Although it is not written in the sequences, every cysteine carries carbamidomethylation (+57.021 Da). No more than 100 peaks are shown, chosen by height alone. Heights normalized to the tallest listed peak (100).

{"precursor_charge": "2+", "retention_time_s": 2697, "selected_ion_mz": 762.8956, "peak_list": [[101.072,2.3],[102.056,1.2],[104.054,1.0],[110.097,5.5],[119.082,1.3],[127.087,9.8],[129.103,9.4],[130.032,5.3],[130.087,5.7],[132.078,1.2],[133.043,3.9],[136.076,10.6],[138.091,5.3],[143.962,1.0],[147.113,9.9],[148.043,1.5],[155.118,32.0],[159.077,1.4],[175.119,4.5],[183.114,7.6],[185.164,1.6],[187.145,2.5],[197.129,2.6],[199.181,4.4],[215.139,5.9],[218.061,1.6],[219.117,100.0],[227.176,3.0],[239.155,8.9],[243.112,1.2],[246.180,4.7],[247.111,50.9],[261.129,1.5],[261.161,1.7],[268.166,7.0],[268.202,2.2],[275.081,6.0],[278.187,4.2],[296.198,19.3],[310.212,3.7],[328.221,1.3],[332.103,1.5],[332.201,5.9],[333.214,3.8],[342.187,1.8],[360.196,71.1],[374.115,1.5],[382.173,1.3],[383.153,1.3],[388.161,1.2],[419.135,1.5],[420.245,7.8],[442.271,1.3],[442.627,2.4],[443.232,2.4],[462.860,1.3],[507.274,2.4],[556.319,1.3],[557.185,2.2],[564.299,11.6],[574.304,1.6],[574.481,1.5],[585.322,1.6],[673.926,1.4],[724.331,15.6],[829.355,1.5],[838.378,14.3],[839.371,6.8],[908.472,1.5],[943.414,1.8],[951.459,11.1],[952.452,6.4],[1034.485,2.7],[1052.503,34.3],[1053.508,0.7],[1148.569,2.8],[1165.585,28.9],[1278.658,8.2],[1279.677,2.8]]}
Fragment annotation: 219.12 = a2, 360.20 = b3, 247.11 = b2, 1052.50 = y10, 1165.59 = y11, 296.20 = b3-64, 724.33 = y7, 838.38 = y8, 564.30 = y6, 951.46 = y9, 147.11 = y1, 129.10 = y1-18, 1278.66 = y12, 420.25 = y4, 183.11 = b2-64, 275.08 = internal NC, 332.20 = a3, 215.14 = internal LT, 130.09 = y1-17, 246.18 = y2, 199.18 = internal IL-28, 133.04 = imm C(cam), 333.21 = y3, 310.21 = internal ILT-18, 227.18 = internal IL, 1148.57 = y11-17, 1034.49 = y10-18, 197.13 = internal LT-18, 187.15 = internal LT-28, 507.27 = y5, 342.19 = b3-18, 218.06 = internal CG, 332.10 = internal NCG, 419.14 = internal NCGS, 556.32 = b5-18, 328.22 = internal ILT, 104.05 = imm M, 1053.51 = y10 iso1
Leading candidate: M(+15.99)VILTLNCGSSSVK
Confidence in the match: near certain, 99%
Modified residues: oxidation on M1
Elemental formula: C63H113N17O22S2
Monoisotopic mass: 1523.7688 Da
Explained intensity: 75%
Protein match: Acetate kinase (ackA, A0AA87TG05)
Measured neutral mass: 1523.777 Da
Stretches of unproven order: M1-V2

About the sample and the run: Recorded for this sample: organism: Treponema sp. T19; material: cell pellet. The proteins were cleaved with trypsin. Source instrument: Q Exactive.